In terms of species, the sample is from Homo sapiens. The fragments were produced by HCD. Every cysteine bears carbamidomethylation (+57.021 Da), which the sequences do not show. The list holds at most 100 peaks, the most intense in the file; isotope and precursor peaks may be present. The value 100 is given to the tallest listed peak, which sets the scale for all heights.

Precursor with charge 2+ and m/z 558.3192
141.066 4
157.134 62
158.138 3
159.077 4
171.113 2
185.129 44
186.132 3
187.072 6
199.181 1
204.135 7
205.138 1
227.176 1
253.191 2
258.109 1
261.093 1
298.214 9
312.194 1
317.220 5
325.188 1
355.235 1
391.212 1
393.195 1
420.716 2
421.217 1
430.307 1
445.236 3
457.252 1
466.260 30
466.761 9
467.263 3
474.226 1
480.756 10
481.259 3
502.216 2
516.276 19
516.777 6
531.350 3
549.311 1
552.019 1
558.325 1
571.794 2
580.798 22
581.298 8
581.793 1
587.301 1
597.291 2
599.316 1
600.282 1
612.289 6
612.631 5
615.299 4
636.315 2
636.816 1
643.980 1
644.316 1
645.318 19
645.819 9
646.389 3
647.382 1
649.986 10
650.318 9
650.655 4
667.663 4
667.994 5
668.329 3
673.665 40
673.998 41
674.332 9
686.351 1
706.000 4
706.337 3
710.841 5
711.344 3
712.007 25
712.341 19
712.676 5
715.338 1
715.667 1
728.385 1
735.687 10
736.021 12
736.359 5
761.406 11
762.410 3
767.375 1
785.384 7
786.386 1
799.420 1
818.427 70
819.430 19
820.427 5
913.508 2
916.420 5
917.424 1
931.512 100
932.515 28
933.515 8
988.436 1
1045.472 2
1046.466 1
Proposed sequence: AILGDDTLLGK
Match probability: 99%
Could also be: nothing close
Formula: C49H86N12O17
Precursor mass error: +0.4 ppm
From protein: Rho GTPase-activating protein 44 (ARHGAP44, Q17R89)
Protein's organism: Homo sapiens
Measured neutral mass: 1114.624 Da
Residues the ladder does not order: A1-I2, G10-K11
Marked peaks: 931.512 is y9, 818.427 is y8, 157.134 is a2, 185.129 is b2, 466.260 is y9 2+, 932.515 is y9 13C, 819.430 is y8 13C, 761.406 is y7, 466.761 is y9 2+ 13C, 298.214 is b3, 933.515 is y9 13C2, 204.135 is y2, 820.427 is y8 13C2, 317.220 is y3, 531.350 is y5, 467.263 is y9 2+ 13C2, 668.329 is b7-H2O, 186.132 is b2 13C, 158.138 is a2 13C, 762.410 is y7 13C, 171.113 is internal LG, 913.508 is y9-H2O, 199.181 is internal IL-CO, 549.311 is precursor-H2O 2+, 799.420 is b8, 430.307 is y4, 457.252 is y9-H2O 2+, 558.325 is precursor 2+, 227.176 is internal IL, 355.235 is b4, 205.138 is y2 13C